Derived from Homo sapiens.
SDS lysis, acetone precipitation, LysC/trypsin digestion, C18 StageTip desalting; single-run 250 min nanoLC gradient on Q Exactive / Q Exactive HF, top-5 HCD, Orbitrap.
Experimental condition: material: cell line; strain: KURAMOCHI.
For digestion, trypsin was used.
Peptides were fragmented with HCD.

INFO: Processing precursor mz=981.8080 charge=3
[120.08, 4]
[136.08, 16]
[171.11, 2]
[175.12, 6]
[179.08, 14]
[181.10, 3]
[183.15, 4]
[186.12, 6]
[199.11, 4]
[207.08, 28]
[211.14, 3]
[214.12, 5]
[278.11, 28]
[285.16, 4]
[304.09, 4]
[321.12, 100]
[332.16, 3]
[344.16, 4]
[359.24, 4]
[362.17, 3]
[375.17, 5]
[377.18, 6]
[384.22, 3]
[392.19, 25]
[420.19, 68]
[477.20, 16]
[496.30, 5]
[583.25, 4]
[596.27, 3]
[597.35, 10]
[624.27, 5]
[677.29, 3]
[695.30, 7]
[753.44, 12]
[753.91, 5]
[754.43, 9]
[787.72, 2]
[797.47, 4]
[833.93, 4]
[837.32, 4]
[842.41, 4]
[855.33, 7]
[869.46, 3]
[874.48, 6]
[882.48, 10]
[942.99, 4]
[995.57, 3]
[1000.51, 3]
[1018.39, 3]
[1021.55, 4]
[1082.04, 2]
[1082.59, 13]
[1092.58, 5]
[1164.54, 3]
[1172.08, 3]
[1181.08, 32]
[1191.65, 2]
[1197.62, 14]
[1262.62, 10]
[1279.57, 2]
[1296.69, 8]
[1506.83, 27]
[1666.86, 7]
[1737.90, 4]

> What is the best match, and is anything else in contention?
[Carbamyl]-YNVYPTYDFAC[Carbamidomethyl]PIVDSIEGVTHALR
Reliability: 0.99

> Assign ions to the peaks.
321.12 → b2+
420.19 → b3+
1181.08 → y21++
207.08 → b1+
1506.83 → y14+
392.19 → a3+
136.08 → imm. Y
477.20 → PTYD internal
179.08 → a1+
1197.62 → y11+
1082.59 → y10+
753.44 → y7+
1262.62 → y22++
882.48 → y8+
597.35 → y5+
1296.69 → y12+
1666.86 → y15+
695.30 → PTYDFA internal
175.12 → y1+
377.18 → NVY internal
186.12 → NV-CO internal
214.12 → NV internal
496.30 → y4+
624.27 → PTYDF internal
753.91 → y14++
120.08 → imm. F
344.16 → YPT-H2O internal
359.24 → y3+
583.25 → b4+
304.09 → b2-NH3+
942.99 → y17++
833.93 → y15++
183.15 → PI-CO internal
199.11 → PT internal
1737.90 → y16+
362.17 → YPT internal
181.10 → PT-H2O internal
995.57 → y9+
211.14 → PI internal
1172.08 → y21-H2O++
869.46 → y16++
171.11 → PT-CO internal

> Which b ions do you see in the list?
b1, b2, b3 and b4.

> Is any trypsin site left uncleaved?
Zero.

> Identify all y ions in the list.
y1, y3, y4, y5, y7, y8, y9, y10, y11, y12, y14, y15, y16, y17, y21 and y22.